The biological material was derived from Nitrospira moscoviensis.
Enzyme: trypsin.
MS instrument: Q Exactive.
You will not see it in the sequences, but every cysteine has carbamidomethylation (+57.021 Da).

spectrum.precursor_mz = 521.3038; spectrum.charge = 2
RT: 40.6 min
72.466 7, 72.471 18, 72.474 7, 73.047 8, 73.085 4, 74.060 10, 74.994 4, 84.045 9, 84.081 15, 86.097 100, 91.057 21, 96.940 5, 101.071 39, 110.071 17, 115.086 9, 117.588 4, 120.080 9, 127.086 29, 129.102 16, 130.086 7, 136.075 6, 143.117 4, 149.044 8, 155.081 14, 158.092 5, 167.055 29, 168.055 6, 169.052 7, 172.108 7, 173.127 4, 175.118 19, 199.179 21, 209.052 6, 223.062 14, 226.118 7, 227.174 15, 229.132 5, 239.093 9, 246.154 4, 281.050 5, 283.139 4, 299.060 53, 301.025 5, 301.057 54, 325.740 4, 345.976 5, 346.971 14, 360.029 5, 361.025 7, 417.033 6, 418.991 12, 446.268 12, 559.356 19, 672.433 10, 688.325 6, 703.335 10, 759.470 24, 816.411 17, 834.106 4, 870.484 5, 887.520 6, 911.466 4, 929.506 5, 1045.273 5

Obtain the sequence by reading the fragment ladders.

Precursor neutral mass is 1040.593 Da (m/z 521.3038, charge state 2+).

Reading the y ions from the C-terminus, with water plus a proton (19.018) as the start:
y1 175.118: +156.100 = R
y2 246.154: +71.036 = A
y4 446.268: +200.114 = possibly L/I + S, or T + V
y5 559.356: +113.088 = L/I
y6 672.433: +113.077 = L/I
y7 759.470: +87.037 = S
y8 887.520: +128.050 = Q
Delta (MH+ - last y): 154.08 = possibly G + P

b ions in order from the N-terminus, measured from a proton (1.007):
b2 155.081: +154.074 = possibly G + P
b3 283.139: +128.058 = Q

Partial sequence: [gap 154.074]QSLL[gap 200.114]AR. Any L could be I.

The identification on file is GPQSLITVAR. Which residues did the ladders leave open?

Gap 154.074 -> GP (154.074)
Gap 200.114 -> TV (200.116)
The whole peptide comes to 1040.598 Da, against 1040.593 measured.

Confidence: confident
Labelled peaks: 74.060 [imm(T)], 84.045 [imm(Q-NH3)], 86.097 [imm(L/I)], 101.071 [imm(Q)], 127.086 [a2], 155.081 [b2], 158.092 [y1-NH3], 175.118 [y1], 229.132 [y2-NH3], 246.154 [y2], 283.139 [b3], 446.268 [y4], 559.356 [y5], 672.433 [y6], 759.470 [y7], 887.520 [y8]